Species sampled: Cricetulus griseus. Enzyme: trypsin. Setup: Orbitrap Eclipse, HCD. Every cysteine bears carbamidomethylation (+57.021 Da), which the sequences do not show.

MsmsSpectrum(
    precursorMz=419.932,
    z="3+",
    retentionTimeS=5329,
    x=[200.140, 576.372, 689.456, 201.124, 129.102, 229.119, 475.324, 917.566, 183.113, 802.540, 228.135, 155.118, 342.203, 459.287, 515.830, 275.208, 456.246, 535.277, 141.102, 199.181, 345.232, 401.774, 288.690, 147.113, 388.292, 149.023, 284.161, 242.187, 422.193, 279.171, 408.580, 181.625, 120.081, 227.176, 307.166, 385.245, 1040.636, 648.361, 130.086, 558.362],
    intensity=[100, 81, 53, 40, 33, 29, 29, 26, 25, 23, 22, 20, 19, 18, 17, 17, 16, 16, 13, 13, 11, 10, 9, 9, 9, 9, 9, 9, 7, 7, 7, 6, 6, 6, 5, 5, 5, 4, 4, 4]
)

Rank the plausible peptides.
NILDIITSLKK (0.99)

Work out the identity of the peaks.
y1 147.113
y2 275.208
y3 388.292
y4 475.324
y5 576.372
y5++ 288.690
y6 689.456
y6++ 345.232
y7 802.540
y7++ 401.774
y8 917.566
y8++ 459.287
y9++ 515.830
b2 228.135
b4 456.246
y1-H2O 129.102
y1-NH3 130.086
y5-H2O 558.362
a2 200.140
int. SL-H2O 183.113
int. IL-CO 199.181
int. SL 201.124
int. IL 227.176
int. LD 229.119
int. LK 242.187
int. ILD 342.203

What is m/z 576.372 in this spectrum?
The peak at m/z 576.372 is y5: the last 5 residues (TSLKK), charge 1+.